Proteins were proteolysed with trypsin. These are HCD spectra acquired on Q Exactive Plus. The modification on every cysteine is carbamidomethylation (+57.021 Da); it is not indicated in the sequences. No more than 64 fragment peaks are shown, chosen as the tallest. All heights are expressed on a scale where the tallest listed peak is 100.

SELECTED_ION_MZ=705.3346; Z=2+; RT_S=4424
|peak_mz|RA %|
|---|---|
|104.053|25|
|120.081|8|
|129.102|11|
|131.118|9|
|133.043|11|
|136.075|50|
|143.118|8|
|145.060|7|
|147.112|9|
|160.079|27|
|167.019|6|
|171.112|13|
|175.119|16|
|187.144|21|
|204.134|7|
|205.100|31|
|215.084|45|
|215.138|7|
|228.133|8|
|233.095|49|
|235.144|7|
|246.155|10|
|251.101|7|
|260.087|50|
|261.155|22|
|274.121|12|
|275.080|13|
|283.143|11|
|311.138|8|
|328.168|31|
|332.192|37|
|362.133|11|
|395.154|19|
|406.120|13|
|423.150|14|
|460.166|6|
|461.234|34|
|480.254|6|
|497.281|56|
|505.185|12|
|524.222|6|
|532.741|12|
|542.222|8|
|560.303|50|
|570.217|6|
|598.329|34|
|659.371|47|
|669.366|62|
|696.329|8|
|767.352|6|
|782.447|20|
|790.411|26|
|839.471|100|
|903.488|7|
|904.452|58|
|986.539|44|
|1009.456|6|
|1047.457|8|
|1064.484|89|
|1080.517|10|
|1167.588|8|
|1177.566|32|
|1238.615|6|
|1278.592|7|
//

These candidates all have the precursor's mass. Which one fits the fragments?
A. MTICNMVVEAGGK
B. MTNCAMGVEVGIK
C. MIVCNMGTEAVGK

Answer: A
b and y ions with a match: 13 for A, 4 for B and 2 for C.

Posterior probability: 99%
Labelled peaks: 104.053 [M immonium] | 129.102 [y1-H2O+] | 133.043 [C(cam) immonium] | 147.112 [y1+] | 187.144 [internal TI-CO] | 204.134 [y2+] | 205.100 [a2+] | 215.084 [b2-H2O+] | 215.138 [internal TI] | 233.095 [b2+] | 261.155 [y3+] | 274.121 [internal IC] | 275.080 [internal CN] | 328.168 [b3-H2O+] | 332.192 [y4+] | 406.120 [internal CNM] | 461.234 [y5+] | 505.185 [internal CNMV] | 532.741 [y10++] | 560.303 [y6+] | 659.371 [y7+] | 696.329 [precursor-H2O++] | 790.411 [y8+] | 904.452 [y9+] | 1047.457 [y10-NH3+] | 1064.484 [y10+] | 1177.566 [y11+]